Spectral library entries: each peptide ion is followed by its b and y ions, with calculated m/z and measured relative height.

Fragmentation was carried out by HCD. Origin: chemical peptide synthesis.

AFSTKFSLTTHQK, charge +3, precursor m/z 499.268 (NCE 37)
147.1128:25 y1
206.6188:2 y3 2+
219.1128:37 b2
275.1714:32 y2
306.1448:6 b3
307.6665:4 y5 2+
407.7245:3 y7 2+
412.2303:60 y3
481.2587:5 y8 2+
513.2780:48 y4
545.3062:28 y9 2+
595.8300:11 y10 2+
611.3168:5 b11 2+
614.3256:69 y5
639.3461:24 y11 2+
682.3559:3 b6
712.8802:6 y12 2+
727.4097:30 y6
769.3879:12 b7
814.4418:87 y7
882.4720:2 b8
961.5101:100 y8
1089.6051:16 y9

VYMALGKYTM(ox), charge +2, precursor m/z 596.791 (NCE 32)
166.0532:22 y1
263.1390:100 b2
267.1009:9 y2
364.6860:1 y6 2+
394.1795:20 b3
430.1642:13 y3
465.2166:10 b4
465.7248:3 y8 2+
547.2565:2 y9 2+
558.2592:13 y4
578.3007:2 b5
615.2807:73 y5
728.3647:54 y6
799.4019:66 y7
926.4804:2 b8
930.4423:57 y8
1027.5281:1 b9
1093.5056:7 y9

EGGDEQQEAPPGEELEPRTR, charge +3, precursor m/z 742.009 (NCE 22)
265.1639:4 y4 2+
329.6852:2 y5 2+
359.1198:2 b4
386.2272:1 y6 2+
450.7485:3 y7 2+
488.1623:3 b5
543.7805:1 y9 2+
592.3069:5 y10 2+
616.2209:4 b6
640.8333:100 y11 2+
676.3519:39 y12 2+
740.8732:31 y13 2+
744.2795:3 b7
804.9025:29 y14 2+
868.9318:12 y15 2+
873.3221:3 b8
933.4531:3 y16 2+
944.3592:9 b9
1019.4772:2 y18 2+

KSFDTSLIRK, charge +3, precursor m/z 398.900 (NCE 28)
147.1128:23 y1
208.6526:3 y3 2+
216.1343:6 b2
265.1947:17 y4 2+
303.2139:16 y2
308.7107:20 y5 2+
359.2345:27 y6 2+
363.2027:6 b3
416.2980:100 y3
416.7480:10 y7 2+
478.2296:32 b4
490.2822:19 y8 2+
524.7929:15 b9 2+
529.3820:78 y4
533.7982:57 y9 2+
579.2773:9 b5
616.4141:59 y5
666.3093:12 b6
717.4617:32 y6
832.4887:51 y7

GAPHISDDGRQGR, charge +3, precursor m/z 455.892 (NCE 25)
129.0659:6 b2
175.1190:1 y1
226.1186:2 b3
232.1404:1 y2
287.1644:100 y5 2+
344.6779:32 y6 2+
360.1990:1 y3
363.1775:7 b4
402.1914:2 y7 2+
445.7074:31 y8 2+
476.2616:6 b5
502.2494:59 y9 2+
503.7387:1 b10 2+
563.2936:1 b6
570.7789:35 y10 2+
573.3216:1 y5
596.2787:1 b12 2+
619.3052:39 y11 2+
678.3206:4 b7
688.3485:1 y6
793.3475:10 b8
890.4075:1 y8

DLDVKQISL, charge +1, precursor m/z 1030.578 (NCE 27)
219.1339:4 y2
229.1183:5 b2
344.1452:67 b3
443.2137:47 b4
571.3086:12 b5
588.3715:41 y5
687.4399:17 y6
699.3672:83 b6
812.4512:100 b7
899.4833:24 b8

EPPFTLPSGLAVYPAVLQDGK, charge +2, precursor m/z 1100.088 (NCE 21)
147.1128:1 y1
204.1343:6 y2
227.1026:3 b2
319.1612:6 y3
324.1554:1 b3
447.2198:9 y4
471.2238:3 b4
560.3038:20 y5
572.2715:5 b5
659.3723:4 y6
685.3555:60 b6
730.4094:1 y7
757.9143:21 y15 2+
782.4083:1 b7
814.4564:7 y16 2+
827.4622:51 y8
864.9802:3 y17 2+
869.4404:2 b8
926.4618:1 b9
987.0408:16 y19 2+
990.5255:45 y9
1035.5671:5 y20 2+
1039.5459:6 b10
1089.5939:14 y10
1110.5830:4 b11
1160.6310:20 y11
1209.6514:9 b12
1273.7151:3 y12
1330.7366:6 y13
1372.7147:7 b13
1417.7686:3 y14
1514.8213:100 y15
1627.9054:7 y16
1639.8730:2 b16
1728.9530:2 y17
1973.0742:2 y19
1996.0426:1 b19

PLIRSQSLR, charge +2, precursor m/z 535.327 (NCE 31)
175.1190:100 y1
211.1441:37 b2
288.2030:13 y2
373.7170:5 y6 2+
391.7296:8 b7 2+
430.2591:8 y7 2+
590.3256:29 y5
782.4519:18 b7
895.5359:48 b8

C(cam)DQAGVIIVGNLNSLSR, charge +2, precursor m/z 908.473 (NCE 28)
175.1190:4 y1
262.1510:8 y2
276.0649:13 b2
375.2350:4 y3
404.1234:39 b3
462.2671:7 y4
475.1606:23 b4
532.1820:15 b5
576.3100:9 y5
631.2504:40 b6
689.3940:7 y6
744.3345:27 b7
770.9439:2 y15 2+
803.4370:12 y7
857.4186:17 b8
860.4584:100 y8
956.4870:8 b9
959.5269:76 y9
1013.5084:1 b10
1072.6110:87 y10
1185.6949:99 y11
1240.6354:1 b12
1284.7634:13 y12
1341.7849:39 y13
1412.8220:16 y14
1540.8806:2 y15

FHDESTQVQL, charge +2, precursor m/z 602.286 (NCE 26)
132.1019:7 y1
260.1605:38 y2
285.1346:5 b2
359.1456:1 b6 2+
359.2289:8 y3
400.1616:3 b3
423.1748:21 b7 2+
472.7090:19 b8 2+
487.2875:1 y4
529.2042:6 b4
536.7383:6 b9 2+
616.2361:7 b5
717.2839:11 b6
845.3424:100 b7
944.4108:87 b8
1072.4694:12 b9

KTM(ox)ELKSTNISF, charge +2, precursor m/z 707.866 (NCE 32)
166.0863:53 y1
230.1499:17 b2
253.1183:98 y2
366.2024:8 y3
377.1853:18 b3
468.2469:12 b8 2+
506.2279:25 b4
525.2684:49 b9 2+
581.8105:63 b10 2+
619.3120:100 b5
625.3265:55 b11 2+
747.4069:42 b6
796.4199:22 y7
834.4390:20 b7
909.5040:16 y8
935.4866:16 b8
1038.5466:7 y9
1049.5295:41 b9
1162.6136:22 b10
1185.5820:14 y10
1286.6296:14 y11